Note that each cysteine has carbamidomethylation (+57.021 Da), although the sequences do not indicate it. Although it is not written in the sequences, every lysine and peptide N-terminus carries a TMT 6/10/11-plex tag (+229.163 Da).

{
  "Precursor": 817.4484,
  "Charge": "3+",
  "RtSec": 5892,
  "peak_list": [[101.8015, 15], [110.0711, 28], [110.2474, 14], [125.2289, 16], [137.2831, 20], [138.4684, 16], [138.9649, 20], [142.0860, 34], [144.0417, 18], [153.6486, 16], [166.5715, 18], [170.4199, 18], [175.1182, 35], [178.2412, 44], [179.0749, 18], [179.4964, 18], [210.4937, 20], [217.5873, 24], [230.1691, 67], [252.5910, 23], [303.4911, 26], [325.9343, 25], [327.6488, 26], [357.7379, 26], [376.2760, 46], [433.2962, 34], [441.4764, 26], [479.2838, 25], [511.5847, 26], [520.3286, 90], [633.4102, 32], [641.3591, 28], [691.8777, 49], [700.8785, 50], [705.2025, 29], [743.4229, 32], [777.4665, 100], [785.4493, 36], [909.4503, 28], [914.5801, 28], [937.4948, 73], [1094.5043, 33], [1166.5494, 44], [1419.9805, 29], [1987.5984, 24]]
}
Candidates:
- RDLELTPTSGTLCGSLSGK (prob. 99%)
Modified residues: only the fixed ones
Chemical formula: C98[13C]8H182N26[15N]2O35S
Calculated monoisotopic mass: 2449.3252 Da
Precursor error: -0.8 ppm
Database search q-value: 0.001
Protein match: Membrane palmitoylated protein 2 (MPP2, A0ABI7ZK92)
Location: 342-360
Species: Felis catus
Neutral mass: 2449.323 Da
Peaks accounted for:
whole tag	230.17
y1	376.28
y2	433.30
b6^2+	479.28
y3	520.33
y4	633.41
b10-H2O^2+	641.36
b11-H2O^2+	691.88
b11^2+	700.88
b4	743.42
y6	777.47
y7	937.49

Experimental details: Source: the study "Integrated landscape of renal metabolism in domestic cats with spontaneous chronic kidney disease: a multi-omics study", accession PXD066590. Sample organism: Felis catus. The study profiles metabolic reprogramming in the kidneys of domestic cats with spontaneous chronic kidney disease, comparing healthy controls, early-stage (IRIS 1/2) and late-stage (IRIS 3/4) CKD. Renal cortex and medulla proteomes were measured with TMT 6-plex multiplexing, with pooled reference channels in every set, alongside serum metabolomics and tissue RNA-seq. Recorded for this sample: material: kidney medulla. Digest: trypsin. Instrument | Orbitrap Fusion Lumos.